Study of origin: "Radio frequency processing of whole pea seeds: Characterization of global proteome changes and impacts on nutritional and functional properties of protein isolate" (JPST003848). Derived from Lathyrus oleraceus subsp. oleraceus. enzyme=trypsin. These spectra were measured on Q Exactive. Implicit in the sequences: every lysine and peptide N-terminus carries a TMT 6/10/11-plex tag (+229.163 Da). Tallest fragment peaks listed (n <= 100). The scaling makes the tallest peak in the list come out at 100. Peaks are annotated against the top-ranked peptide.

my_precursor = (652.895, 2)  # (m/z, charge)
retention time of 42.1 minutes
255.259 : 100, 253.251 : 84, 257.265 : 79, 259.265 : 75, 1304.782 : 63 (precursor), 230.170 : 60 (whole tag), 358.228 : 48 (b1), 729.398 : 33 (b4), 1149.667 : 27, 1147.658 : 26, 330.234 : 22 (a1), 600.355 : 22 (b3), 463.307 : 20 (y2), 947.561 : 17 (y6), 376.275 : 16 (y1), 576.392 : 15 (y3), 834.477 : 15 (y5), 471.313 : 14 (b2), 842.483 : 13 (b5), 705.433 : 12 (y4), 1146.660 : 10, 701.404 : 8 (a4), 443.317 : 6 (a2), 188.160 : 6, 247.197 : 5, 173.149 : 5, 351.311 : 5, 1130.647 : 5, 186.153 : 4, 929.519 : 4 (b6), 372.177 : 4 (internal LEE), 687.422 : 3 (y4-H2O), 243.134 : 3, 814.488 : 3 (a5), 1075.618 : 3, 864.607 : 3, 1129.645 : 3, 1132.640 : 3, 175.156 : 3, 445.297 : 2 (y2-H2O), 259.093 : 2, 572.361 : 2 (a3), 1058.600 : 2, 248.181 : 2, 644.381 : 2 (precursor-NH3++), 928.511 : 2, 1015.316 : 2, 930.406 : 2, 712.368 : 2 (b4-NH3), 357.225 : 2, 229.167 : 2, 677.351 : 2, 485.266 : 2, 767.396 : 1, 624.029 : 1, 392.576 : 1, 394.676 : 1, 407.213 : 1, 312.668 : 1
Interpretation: QLEELSK - low, 50%; else QIEELSK - low, 50%
I/L variants: identical fragment masses.
Precursor neutral mass: 1303.775 Da